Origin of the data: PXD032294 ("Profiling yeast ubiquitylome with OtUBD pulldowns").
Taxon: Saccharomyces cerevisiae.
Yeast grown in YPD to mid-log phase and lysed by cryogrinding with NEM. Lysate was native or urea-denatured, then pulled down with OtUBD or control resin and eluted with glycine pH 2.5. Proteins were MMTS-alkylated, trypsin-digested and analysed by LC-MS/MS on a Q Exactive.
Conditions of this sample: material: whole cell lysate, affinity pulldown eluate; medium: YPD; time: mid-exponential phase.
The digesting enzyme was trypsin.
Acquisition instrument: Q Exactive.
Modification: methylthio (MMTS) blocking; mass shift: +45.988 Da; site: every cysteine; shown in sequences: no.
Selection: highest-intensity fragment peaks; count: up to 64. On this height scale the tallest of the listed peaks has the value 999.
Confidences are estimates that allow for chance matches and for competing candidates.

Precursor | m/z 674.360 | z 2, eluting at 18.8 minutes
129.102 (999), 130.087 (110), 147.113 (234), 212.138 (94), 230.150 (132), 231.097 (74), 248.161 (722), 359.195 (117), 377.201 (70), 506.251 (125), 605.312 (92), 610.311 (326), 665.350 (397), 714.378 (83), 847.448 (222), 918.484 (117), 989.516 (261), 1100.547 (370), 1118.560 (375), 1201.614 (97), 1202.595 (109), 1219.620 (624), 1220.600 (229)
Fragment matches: y1 +K = 147.113, y2 +T = 248.161, y3 +E = 377.201, y4 +E = 506.251, y5 +V = 605.312, y7 +NK = 847.448, y8 +A = 918.484, y9 +A = 989.516, y10 +E = 1118.560, y11 +T = 1219.620, y11^2 = 610.311, b2 +KT = 230.150, b3 +E = 359.195, b10 = 1100.547, b11 +T = 1201.614, y1-H2O = 129.102, y1-NH3 = 130.087, y11-NH3 = 1202.595, b2-H2O = 212.138, parent-H2O^2 = 665.350, internal TE = 231.097
Candidates, best first:
1) KTEAANKVEETK [almost certain]
Modified residues: none
Elemental formula: C56H98N16O22
Theoretical neutral mass: 1346.7042 Da
Backbone bonds with an ion: 10 of 11
Protein's organism: Saccharomyces cerevisiae
Neutral mass: 1346.705 Da
Residues the ladder does not order: N6-K7